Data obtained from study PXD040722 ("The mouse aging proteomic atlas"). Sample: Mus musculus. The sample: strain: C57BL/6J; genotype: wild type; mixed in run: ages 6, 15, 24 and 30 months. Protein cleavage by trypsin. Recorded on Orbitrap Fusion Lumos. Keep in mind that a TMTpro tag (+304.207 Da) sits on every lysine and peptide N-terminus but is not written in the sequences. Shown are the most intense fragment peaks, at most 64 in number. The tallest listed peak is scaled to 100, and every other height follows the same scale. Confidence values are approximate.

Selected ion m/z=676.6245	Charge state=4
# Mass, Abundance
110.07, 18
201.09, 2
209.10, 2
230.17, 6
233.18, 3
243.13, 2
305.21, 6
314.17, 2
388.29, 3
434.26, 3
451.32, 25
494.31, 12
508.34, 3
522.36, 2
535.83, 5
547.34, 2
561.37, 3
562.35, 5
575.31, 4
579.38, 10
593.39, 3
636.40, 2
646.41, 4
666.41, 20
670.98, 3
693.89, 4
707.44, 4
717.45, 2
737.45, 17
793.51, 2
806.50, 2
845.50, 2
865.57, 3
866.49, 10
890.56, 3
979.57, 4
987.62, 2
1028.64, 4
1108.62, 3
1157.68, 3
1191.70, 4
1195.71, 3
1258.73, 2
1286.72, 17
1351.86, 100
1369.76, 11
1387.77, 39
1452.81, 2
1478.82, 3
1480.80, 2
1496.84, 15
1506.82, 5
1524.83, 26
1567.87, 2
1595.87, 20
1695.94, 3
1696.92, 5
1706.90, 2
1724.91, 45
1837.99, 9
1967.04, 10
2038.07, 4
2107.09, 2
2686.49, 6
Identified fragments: 110.07 H immonium, 201.09 internal-AE, 209.10 internal-HA, 243.13 internal-EL, 305.21 tag ion, 314.17 internal-AEL, 451.32 y1, 561.37 y2-H2O, 562.35 y2-NH3, 579.38 y2, 666.41 y3, 737.45 y4, 865.57 b2, 866.49 y5, 979.57 y6, 1028.64 b3, 1108.62 y7, 1157.68 b4, 1258.73 a5, 1286.72 b5, 1369.76 b6-H2O, 1387.77 b6, 1496.84 a7, 1506.82 b7-H2O, 1524.83 b7, 1567.87 a8, 1595.87 b8, 1696.92 a9, 1706.90 b9-H2O, 1724.91 b9, 1837.99 b10, 1967.04 b11, 2038.07 b12, 2107.09 b13-H2O
Top hit: QKYEETHAELEASQK
Probability correct: 99%
Also possible: none found
Modified residues: only the fixed ones
Formula: C100[13C]21H194N24[15N]6O38
Calculated mass: 2702.4697 Da
Error: -0.3 ppm
Backbone bonds with an ion: 13 of 14
Order taken from the database: Q1-K2